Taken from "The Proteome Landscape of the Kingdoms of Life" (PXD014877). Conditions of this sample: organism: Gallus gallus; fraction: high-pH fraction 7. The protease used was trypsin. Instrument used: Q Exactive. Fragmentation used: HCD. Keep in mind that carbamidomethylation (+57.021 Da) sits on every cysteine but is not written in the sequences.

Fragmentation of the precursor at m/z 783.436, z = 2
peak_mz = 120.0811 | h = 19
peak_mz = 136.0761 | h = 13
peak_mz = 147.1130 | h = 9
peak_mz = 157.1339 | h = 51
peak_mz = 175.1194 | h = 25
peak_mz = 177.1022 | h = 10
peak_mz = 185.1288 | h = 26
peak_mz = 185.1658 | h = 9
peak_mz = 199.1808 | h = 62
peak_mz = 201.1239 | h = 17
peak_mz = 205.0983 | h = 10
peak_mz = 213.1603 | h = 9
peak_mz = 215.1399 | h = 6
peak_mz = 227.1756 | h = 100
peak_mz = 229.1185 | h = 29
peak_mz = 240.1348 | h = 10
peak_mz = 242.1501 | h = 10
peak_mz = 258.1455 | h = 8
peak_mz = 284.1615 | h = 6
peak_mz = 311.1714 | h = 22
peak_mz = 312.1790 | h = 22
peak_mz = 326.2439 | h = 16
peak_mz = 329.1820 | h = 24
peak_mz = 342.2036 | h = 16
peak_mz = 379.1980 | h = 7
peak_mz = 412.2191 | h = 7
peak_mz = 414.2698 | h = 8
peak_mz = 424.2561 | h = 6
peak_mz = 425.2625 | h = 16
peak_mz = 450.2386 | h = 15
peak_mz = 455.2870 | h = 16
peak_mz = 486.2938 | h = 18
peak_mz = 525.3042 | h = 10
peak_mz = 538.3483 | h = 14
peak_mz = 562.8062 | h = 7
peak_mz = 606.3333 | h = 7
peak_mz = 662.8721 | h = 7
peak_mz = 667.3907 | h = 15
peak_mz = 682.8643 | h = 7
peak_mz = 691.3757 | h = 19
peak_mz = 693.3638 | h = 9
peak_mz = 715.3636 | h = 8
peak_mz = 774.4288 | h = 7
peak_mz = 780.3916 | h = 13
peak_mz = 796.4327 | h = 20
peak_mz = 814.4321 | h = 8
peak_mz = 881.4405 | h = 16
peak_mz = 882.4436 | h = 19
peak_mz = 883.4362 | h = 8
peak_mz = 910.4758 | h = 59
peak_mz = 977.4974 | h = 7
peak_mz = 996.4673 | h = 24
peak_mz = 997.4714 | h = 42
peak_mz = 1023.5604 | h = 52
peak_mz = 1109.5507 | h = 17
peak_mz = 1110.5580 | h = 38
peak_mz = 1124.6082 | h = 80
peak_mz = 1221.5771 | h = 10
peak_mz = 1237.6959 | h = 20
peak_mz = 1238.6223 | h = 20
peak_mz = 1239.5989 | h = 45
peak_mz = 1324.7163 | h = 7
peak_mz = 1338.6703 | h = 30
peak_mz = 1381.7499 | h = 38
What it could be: {"AIGSLTLNEELLHR": "99%"}
Modifications: none
Elemental formula: C68H116N20O22
Calculated mass: 1564.8573 Da
Explained intensity: 59%
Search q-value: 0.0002
Matched peaks:
175.1194	y1 +R
312.1790	y2 +H
425.2625	y3 +L
538.3483	y4 +L
667.3907	y5 +E
796.4327	y6 +E
910.4758	y7 +N
1023.5604	y8 +L
1124.6082	y9 +T
562.8062	y9++
1237.6959	y10 +L
1324.7163	y11 +S
662.8721	y11++
1381.7499	y12 +G
691.3757	y12++
185.1288	b2 +AI
242.1501	b3 +G
329.1820	b4 +S
682.8643	y12-NH3++
311.1714	b4-H2O
424.2561	b5-H2O
525.3042	b6-H2O
157.1339	a2
774.4288	parent-H2O++
199.1808	int. LL-CO
201.1239	int. SL
215.1399	int. LT
227.1756	int. LL
240.1348	int. IGS-H2O
258.1455	int. IGS